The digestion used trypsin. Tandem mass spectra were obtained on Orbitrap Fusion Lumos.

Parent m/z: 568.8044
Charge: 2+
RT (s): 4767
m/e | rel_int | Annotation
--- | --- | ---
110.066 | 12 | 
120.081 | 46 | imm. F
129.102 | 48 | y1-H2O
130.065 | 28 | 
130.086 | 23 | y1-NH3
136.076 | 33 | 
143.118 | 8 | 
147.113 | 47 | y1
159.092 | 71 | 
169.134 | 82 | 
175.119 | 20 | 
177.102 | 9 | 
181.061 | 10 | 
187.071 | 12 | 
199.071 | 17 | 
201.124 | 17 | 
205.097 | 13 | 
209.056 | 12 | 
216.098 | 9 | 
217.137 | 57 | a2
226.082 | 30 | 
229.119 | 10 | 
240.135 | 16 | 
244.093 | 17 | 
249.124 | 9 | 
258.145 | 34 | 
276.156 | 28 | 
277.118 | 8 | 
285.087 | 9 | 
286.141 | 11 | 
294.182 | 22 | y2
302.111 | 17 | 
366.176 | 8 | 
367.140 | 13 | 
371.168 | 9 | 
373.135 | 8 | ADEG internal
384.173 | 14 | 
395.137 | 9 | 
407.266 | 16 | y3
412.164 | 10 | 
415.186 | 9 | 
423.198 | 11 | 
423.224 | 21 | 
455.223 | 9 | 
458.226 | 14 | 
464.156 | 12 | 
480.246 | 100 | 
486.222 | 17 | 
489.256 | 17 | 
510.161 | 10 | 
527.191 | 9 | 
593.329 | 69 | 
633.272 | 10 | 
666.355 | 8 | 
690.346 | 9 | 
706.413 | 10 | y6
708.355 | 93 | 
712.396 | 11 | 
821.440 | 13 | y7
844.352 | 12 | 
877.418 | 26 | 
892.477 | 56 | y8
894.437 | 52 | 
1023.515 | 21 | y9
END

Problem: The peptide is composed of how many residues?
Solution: Residues: 10.

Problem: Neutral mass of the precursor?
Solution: That works out to 1135.594 Da: (m/z − 1.00728) × 2.

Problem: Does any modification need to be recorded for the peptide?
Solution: No modifications to list.

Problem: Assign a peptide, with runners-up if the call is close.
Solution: LMADEGIIFK (very strong)
Likely co-fragmented peptide: ENWDIGFEK (2+), giving b2 244.093, y2 276.156, y3 423.224, y4 480.246, y5 593.329, y6 708.355, y7 894.437